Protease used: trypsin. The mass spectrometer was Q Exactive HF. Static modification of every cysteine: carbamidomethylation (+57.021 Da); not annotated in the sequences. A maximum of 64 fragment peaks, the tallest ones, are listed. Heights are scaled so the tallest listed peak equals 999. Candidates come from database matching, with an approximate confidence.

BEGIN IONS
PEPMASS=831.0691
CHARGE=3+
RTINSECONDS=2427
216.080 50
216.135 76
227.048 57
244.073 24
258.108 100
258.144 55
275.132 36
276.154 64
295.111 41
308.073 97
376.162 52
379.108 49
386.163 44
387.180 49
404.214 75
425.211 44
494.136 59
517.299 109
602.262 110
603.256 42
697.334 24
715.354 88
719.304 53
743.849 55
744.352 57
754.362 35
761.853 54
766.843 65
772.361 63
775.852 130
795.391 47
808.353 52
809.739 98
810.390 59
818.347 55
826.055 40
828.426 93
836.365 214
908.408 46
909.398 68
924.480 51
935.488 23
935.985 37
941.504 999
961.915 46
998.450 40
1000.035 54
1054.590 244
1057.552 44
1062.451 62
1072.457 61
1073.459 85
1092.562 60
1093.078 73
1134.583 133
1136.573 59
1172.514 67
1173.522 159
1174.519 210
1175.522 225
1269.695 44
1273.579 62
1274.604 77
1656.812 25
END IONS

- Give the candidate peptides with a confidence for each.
  CM(ox)ADKTLPECSKLPNNVLQEK
Confidence: 0.99

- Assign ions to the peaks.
  int(SK) 216.135, b2-CH4SO 244.073, int(QE) 258.108, y2-H2O 258.144, y2 276.154, b2 308.073, int(CSK) 376.162, b3 379.108, y3-NH3 387.180, y3 404.214, int(PNNV) 425.211, b4 494.136, y4 517.299, int(PECSK) 602.262, b12^2 719.304, b13-H2O^2 766.843, b7-CH4SO 772.361, b13^2 775.852, prec-CH4SO^3 809.739, b7-H2O 818.347, y14^2 828.426, b7 836.365, y8-NH3 924.480, y16^2 935.488, y16^2 isotope 935.985, y8 941.504, y9 1054.590, b9 1062.451, y19^2 1092.562, y11 1269.695

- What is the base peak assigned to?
  m/z 941.504 represents y8, namely the last 8 residues (PNNVLQEK), charge 1+.